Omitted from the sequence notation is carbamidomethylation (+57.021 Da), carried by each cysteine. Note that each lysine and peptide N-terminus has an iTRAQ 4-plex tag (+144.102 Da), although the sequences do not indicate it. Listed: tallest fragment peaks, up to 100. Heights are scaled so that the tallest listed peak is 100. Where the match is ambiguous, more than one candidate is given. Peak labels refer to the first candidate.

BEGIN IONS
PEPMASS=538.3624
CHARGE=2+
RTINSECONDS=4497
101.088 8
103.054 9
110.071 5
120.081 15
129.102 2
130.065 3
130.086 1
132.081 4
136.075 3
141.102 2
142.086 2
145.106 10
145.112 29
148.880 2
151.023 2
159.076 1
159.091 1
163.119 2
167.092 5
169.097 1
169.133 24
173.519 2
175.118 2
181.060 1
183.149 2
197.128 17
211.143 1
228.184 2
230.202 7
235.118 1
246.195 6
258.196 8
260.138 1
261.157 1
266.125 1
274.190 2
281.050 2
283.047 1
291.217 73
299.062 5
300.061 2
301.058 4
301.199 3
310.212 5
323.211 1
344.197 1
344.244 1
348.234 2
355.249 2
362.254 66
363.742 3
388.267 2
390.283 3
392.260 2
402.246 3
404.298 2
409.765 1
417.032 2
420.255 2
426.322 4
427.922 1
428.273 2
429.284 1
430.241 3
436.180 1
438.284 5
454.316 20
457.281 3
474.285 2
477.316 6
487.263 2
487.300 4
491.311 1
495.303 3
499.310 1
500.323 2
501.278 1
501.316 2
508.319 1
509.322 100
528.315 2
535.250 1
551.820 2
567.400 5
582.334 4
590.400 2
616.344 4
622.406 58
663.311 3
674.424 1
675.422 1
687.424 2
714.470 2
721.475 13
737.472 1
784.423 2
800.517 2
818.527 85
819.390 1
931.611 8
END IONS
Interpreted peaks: y1+ +K 291.217, y2+ +A 362.254, y3+ +F 509.322, y4+ +I 622.406, y5+ +V 721.475, y6+ +P 818.527, y6++ 409.765, b1+ +L 258.196, b2+ +P 355.249, b3+ +V 454.316, b4+ +I 567.400, b5+ +F 714.470, y1-NH3+ 274.190, y2-H2O+ 344.244, y3-H2O+ 491.311, a1+ 230.202, a3+ 426.322, int. PV-CO 169.133, int. PV 197.128, int. PVI 310.212, int. PVIF 457.281, Imm-F 120.081
Rank 1: LPVIFAK (0.99)
Precursor error: +5.3 ppm
Protein's organism: Homo sapiens
Neutral mass: 1074.710 Da
Residues the ladder does not order: none

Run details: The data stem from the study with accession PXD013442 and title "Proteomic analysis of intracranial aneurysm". Species of origin: Homo sapiens. For digestion, trypsin was used. Run on LTQ Orbitrap, fragmented with HCD.